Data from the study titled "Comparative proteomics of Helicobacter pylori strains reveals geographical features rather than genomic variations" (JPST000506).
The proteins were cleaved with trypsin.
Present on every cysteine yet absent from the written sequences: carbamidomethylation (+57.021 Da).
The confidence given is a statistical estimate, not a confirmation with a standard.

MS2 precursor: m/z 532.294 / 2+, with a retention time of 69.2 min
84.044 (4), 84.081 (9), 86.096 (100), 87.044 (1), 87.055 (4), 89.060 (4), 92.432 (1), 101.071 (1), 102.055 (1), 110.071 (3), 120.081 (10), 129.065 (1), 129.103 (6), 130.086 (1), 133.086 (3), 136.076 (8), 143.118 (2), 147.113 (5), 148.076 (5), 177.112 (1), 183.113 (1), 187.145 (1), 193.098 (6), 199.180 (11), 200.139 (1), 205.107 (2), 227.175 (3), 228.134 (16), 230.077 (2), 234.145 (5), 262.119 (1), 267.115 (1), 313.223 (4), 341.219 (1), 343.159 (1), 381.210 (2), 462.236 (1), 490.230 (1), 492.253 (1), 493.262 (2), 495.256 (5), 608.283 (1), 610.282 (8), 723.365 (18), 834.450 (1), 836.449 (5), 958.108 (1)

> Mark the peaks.
84.08 [immonium K-NH3]; 86.10 [immonium L/I]; 87.06 [a2]; 120.08 [immonium F]; 129.10 [y1-H2O]; 130.09 [y1-NH3]; 147.11 [y1]; 199.18 [LI-CO internal]; 200.14 [a3]; 227.18 [LI internal]; 228.13 [b3]; 230.08 [DN internal]; 234.15 [y2]; 262.12 [NF internal]; 313.22 [a4]; 341.22 [b4]; 343.16 [LDN internal]; 381.21 [y3]; 490.23 [LDNF internal]; 495.26 [y4]; 610.28 [y5]; 723.37 [y6]; 836.45 [y7]

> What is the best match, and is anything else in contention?
GGLILDNFSK (0.99)

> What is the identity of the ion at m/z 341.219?
The ion b4 accounts for m/z 341.219: the first 4 residues (GGLI), charge 1+.

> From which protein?
Glutathionylspermidine synthase preATP-grasp family protein (EC574_00215, A0A083YCV7, Helicobacter pylori), residues 374 to 383; number of other genes with the same peptide: 30.

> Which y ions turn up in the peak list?
y1, y2, y3, y4, y5, y6 and y7.